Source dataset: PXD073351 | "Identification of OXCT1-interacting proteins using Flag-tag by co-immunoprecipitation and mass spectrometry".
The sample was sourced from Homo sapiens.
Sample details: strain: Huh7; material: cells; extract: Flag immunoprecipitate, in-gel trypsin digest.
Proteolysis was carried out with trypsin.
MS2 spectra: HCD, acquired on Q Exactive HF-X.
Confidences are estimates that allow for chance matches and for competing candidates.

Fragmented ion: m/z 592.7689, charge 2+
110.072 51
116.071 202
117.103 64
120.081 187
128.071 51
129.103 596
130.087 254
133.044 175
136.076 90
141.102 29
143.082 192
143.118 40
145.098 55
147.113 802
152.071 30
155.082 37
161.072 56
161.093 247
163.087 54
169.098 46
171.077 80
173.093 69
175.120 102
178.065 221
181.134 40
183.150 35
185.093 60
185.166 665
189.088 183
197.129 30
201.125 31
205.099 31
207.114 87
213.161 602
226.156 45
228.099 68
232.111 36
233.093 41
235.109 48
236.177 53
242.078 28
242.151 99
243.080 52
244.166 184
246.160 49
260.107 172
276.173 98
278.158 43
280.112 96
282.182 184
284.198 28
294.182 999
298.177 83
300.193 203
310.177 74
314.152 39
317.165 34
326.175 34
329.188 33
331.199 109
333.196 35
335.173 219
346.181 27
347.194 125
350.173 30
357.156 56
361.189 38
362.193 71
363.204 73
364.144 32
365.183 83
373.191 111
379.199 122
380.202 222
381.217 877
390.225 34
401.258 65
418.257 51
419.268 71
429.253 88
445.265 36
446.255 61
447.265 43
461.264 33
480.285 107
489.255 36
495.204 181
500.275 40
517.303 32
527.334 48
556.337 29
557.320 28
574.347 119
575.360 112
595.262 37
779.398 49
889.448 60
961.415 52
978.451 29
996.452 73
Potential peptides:
1. STGC(+57.02)DFAVSP(+15.99)K (prob. 0.25)
2. other (prob. 0.75)
Matched peaks:
m/z 147.113: y1+
m/z 129.103: y1-H2O+
m/z 130.087: y1-NH3+
m/z 161.093: a2+
m/z 120.081: imm F
m/z 189.088: b2+
m/z 133.044: imm C(cam)
m/z 347.194: y3+
m/z 242.151: y2-H2O+
m/z 171.077: b2-H2O+
m/z 996.452: y9+
m/z 228.099: b3-H2O+
m/z 779.398: y7+
m/z 500.275: y5-NH3+
m/z 329.188: y3-H2O+
m/z 517.303: y5+
m/z 978.451: y9-H2O+